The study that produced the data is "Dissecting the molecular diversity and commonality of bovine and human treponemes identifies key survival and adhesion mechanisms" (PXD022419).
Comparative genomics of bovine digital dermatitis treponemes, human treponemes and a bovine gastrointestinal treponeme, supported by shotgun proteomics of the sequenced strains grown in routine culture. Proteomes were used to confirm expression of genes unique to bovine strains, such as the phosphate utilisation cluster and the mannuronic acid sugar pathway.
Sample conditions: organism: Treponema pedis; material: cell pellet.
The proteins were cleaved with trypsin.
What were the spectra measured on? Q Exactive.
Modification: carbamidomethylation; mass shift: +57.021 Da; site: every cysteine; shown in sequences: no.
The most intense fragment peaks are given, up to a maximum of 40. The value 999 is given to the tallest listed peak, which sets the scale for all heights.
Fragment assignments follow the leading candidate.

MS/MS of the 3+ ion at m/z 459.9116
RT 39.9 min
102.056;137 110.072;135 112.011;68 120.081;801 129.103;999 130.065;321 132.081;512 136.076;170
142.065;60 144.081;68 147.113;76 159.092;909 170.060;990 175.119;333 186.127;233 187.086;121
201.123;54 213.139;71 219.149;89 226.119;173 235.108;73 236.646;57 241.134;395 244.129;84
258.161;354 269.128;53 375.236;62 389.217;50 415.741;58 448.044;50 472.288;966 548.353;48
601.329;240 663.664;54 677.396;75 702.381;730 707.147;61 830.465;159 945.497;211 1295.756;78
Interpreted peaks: y4 at 472.288; imm W at 159.092; imm F at 120.081; y6 at 702.381; a2 at 258.161; y1 at 175.119; y5 at 601.329; y8 at 945.497; y7 at 830.465; imm E at 102.056; internal DK at 244.129; y3 at 375.236; y7++ at 415.741; y4++ at 236.646; internal TV at 201.123
ID: WVFDKTEPTVR (secure)
PTMs: none; Molecular formula: C64H96N16O18; Monoisotopic mass: 1376.7089 Da; Mass error: +3.0 ppm; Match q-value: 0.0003; From protein: Endonuclease/exonuclease/phosphatase familyprotein (TPE_0469, S5ZSB1); Position in protein: 298-308